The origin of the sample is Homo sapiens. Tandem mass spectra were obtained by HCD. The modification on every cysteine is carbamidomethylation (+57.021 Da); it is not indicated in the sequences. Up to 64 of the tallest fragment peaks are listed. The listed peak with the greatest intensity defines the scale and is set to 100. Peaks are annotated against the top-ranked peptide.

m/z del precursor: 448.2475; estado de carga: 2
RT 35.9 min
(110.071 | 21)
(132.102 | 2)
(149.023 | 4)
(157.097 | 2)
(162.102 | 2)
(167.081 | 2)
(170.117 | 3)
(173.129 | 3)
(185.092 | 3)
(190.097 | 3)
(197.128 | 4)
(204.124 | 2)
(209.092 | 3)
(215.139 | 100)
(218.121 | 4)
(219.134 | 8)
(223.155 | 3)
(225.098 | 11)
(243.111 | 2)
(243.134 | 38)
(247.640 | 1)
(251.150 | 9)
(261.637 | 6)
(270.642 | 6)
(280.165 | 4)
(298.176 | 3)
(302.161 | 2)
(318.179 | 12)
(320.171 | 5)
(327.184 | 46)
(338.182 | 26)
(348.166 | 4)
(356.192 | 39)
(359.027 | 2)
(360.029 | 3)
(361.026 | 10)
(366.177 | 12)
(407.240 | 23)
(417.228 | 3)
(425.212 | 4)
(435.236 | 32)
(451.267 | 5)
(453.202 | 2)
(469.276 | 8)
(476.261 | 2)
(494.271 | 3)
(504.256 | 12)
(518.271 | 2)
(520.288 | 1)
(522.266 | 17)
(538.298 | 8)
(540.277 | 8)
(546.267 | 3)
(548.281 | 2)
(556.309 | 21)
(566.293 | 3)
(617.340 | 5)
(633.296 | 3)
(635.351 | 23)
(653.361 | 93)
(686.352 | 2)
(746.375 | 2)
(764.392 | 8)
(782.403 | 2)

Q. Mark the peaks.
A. 132.102 is y1 +L, 219.134 is y2 +S, 356.192 is y3 +H, 469.276 is y4 +L, 556.309 is y5 +S, 653.361 is y6 +P, 327.184 is y6^2, 782.403 is y7 +E, 243.134 is b2 +IE, 764.392 is b7, 338.182 is y3-18, 451.267 is y4-18, 538.298 is y5-18, 635.351 is y6-18, 318.179 is y6-18^2, 746.375 is b7-18, 215.139 is a2, 157.097 is internal PS-28, 167.081 is internal PS-18, 185.092 is internal PS, 223.155 is internal LH-28, 225.098 is internal HS, 251.150 is internal LH, 280.165 is internal PSL-18, 298.176 is internal PSL, 425.212 is internal SLHS, 435.236 is internal PSLH, 522.266 is internal PSLHS, 110.071 is immonium H

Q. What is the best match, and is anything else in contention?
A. IEPSLHSL 99%

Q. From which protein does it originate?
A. Protein-lysine methyltransferase METTL21C (METTL21C, Q5VZV1), residues 48 to 55.

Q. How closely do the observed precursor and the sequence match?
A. From the calculated m/z, 448.2478, an error of -0.7 ppm follows.

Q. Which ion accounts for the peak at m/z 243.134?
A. m/z 243.134 represents b2, namely the first 2 residues (IE), charge 1+.

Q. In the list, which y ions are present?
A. y1, y2, y3, y4, y5, y6 and y7.